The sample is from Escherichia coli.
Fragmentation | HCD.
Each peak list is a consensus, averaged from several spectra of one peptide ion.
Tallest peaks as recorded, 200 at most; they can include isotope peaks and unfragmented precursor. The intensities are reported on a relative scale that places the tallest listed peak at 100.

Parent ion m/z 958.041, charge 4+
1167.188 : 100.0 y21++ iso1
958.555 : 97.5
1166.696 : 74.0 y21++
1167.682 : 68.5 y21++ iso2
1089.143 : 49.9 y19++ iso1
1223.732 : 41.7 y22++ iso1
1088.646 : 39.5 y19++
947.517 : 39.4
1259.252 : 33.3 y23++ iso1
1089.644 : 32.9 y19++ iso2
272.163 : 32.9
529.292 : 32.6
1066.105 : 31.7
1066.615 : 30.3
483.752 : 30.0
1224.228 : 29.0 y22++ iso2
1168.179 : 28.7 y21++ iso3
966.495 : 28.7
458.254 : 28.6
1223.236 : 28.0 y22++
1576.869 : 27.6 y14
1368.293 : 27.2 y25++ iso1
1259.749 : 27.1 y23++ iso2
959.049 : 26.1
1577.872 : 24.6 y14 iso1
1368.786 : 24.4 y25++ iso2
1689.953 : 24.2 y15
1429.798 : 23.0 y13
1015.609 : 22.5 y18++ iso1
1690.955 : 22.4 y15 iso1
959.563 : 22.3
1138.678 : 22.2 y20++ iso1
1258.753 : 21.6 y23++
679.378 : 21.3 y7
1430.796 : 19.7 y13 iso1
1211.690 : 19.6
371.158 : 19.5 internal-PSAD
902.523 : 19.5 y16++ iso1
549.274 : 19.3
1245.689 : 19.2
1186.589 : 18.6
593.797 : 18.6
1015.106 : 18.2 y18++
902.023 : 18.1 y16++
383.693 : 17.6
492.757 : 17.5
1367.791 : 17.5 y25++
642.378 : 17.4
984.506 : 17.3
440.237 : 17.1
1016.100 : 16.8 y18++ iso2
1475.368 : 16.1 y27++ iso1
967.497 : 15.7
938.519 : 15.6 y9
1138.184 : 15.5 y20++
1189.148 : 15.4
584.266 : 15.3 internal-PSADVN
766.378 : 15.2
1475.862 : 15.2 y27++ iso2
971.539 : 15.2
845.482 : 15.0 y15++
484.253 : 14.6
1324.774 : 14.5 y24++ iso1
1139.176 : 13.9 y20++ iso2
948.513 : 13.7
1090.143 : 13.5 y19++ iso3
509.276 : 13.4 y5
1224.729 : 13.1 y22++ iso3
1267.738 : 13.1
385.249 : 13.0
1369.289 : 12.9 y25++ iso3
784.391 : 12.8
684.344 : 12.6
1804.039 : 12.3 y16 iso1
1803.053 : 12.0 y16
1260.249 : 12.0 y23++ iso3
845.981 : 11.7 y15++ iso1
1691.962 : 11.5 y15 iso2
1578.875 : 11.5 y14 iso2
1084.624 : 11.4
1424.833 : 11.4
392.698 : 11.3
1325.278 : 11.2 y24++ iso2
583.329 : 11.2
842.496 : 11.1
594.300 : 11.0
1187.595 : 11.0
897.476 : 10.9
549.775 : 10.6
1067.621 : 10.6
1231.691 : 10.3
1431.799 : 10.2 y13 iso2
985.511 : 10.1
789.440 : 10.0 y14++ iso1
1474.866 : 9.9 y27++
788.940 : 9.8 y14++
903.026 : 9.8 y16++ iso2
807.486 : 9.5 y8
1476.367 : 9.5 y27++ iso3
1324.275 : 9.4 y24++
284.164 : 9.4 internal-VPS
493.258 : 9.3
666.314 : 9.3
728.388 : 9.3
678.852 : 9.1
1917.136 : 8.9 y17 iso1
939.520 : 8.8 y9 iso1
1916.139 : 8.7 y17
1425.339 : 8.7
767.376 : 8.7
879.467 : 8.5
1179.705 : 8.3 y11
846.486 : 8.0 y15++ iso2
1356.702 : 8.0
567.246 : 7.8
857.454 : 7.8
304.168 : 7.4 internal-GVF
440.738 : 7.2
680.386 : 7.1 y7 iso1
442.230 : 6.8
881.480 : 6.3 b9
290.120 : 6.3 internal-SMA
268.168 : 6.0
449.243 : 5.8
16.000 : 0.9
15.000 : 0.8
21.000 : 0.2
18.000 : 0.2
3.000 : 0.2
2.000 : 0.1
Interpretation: VVPSADVNVTLSMALGVFILILFYSIKMKGIGGFTK (confidence 99%)
Modifications: none
Elemental formula: C181H294N40O46S2
Calculated monoisotopic mass: 3828.1337 Da
Bond coverage: 19 of 35